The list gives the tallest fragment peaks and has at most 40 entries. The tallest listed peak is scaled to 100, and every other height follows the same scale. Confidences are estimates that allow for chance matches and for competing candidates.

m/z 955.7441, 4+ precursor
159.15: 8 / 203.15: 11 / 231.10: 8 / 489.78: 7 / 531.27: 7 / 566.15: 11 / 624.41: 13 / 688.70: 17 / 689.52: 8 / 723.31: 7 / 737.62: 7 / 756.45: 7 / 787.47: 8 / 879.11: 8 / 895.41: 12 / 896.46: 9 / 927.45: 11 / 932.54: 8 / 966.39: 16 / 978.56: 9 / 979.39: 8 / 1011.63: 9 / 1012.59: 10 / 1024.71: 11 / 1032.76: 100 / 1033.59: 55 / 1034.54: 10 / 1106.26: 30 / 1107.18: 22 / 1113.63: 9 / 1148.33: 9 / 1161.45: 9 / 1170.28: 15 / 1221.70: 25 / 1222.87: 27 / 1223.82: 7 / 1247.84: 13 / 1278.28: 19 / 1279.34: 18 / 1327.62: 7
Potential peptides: {"VMAQYASNITSVLCQFPSQQIASILDSHAATLQRK": "probable"}
Modifications: none
Calculated monoisotopic mass: 3818.9448 Da
Mass error: +0.7 ppm
Cleavages seen: 10 of 34
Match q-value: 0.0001
From protein: acetyl-CoA carboxylase (LOC108715603, A0A1L8HZX3)
Organism: Xenopus laevis
Neutral mass: 3818.947 Da
Stretches of unproven order: V1-M2, A3-I9, T10-S11, L13-C14, S18-D26, S27-H28, A29-K35
Annotation:
m/z 203.15: a2
m/z 231.10: b2
m/z 489.78: b9 2+
m/z 723.31: a7
m/z 787.47: y7
m/z 879.11: b16 2+
m/z 927.45: b17 2+
m/z 978.56: b9
m/z 1011.63: y9
m/z 1032.76: y19 2+
m/z 1106.26: y20 2+
m/z 1170.28: y21 2+
m/z 1221.70: y22 2+ or y11-H2O
m/z 1278.28: y23 2+
m/z 1327.62: y24 2+

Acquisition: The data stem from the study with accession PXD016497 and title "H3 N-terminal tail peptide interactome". Organism of origin: Xenopus laevis. Conditions of this sample: material: egg extract; extract: biotinylated H3.3 N-terminal tail peptide pull-down, streptavidin beads. Proteins were digested with trypsin. How were the spectra acquired? On Orbitrap Fusion, using HCD. The fragment scans are low resolution (about ±0.5 m/z).